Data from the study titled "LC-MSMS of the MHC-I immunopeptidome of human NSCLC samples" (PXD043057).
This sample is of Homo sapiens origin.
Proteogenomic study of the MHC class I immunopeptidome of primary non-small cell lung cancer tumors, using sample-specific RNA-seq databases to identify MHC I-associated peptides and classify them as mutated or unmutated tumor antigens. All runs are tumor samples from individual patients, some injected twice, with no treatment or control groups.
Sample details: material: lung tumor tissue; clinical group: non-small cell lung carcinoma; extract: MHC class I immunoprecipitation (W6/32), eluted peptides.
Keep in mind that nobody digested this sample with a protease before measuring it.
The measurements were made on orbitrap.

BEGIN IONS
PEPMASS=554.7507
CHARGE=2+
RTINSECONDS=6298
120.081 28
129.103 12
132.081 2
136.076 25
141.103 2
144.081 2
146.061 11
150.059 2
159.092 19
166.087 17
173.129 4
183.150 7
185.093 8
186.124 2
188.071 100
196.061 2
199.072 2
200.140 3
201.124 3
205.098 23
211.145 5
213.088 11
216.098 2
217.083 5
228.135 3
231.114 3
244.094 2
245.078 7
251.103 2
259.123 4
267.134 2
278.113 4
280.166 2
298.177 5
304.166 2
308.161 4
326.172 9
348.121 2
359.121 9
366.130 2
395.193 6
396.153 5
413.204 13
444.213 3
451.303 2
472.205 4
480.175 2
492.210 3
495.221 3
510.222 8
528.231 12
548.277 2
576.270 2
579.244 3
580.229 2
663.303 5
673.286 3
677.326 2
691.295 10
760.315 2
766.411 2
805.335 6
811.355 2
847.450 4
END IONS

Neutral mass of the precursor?
M = (m/z − 1.00728) × 2 = 1107.487 Da.

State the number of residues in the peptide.
It has 9 residues.

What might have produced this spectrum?
DPLSDYNVW (99%)

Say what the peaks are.
136.076 = Imm-Y; 205.098 = y1; 159.092 = Imm-W; 413.204 = b4; 528.231 = b5; 213.088 = b2; 691.295 = b6; 326.172 = b3; 185.093 = a2; 510.222 = b5-18; 395.193 = b4-18; 805.335 = b7; 663.303 = a6; 298.177 = a3; 308.161 = b3-18; 673.286 = b6-18; 492.210 = internal DYNV; 480.175 = internal SDYN; 576.270 = internal PLSDY; 366.130 = internal SDY; 304.166 = y2; 348.121 = internal SDY-18